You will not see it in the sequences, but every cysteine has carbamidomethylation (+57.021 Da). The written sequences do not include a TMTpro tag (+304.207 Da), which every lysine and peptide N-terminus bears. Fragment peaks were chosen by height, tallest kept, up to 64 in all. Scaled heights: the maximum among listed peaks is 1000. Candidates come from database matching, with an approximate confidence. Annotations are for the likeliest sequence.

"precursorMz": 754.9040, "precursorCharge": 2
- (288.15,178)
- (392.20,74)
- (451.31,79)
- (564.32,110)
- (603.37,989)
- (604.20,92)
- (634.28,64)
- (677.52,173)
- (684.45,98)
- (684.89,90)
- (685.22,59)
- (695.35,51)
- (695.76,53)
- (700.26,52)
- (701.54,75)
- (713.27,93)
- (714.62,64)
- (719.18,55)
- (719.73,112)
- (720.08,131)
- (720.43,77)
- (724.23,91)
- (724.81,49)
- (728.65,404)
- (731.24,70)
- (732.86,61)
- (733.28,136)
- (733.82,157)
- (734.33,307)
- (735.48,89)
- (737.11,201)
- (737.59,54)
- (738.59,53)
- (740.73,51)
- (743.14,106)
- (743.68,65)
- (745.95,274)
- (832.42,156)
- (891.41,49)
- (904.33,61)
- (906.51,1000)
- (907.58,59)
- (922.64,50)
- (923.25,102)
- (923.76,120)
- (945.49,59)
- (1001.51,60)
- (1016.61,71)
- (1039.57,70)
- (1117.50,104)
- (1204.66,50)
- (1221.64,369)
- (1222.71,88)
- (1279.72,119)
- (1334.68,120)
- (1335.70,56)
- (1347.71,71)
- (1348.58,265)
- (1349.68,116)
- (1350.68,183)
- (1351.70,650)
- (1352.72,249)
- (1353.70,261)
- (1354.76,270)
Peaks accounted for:
y2 288.15
y4 603.37
y7 832.42
y8 945.49
y9 1016.61
y10 1117.50
b1 392.20
b3 564.32
b4 677.52
b5 734.33
b7 906.51
b9 1221.64
b10 1334.68
precursor-H2O^2 745.95
y4+i 604.20
b5+i 735.48
b7+i 907.58
b9+i 1222.71
b10+i 1335.70
Peptide call: STALGGDWELR
Confidence: very high, 99%
Mods: only the fixed ones; Chemical formula: C60[13C]7H106N16[15N]2O21; Precursor error: -1.4 ppm; Share of listed intensity explained: 45%; Backbone bonds with an ion: 8 of 10; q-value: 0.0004; Species: Streptomyces formicae; Measured neutral mass: 1507.793 Da; Residues whose order the peaks leave open: G6-D7, W8-E9

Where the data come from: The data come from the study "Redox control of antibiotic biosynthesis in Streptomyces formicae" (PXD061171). Sample species: Streptomyces formicae. Sample details: material: whole-cell biomass; medium: SFM agar; time: 5 days growth. Digestion: trypsin. The instrument in this experiment was Orbitrap Eclipse; ions were fragmented by CID. Expect fragment mass errors of up to 0.5 m/z.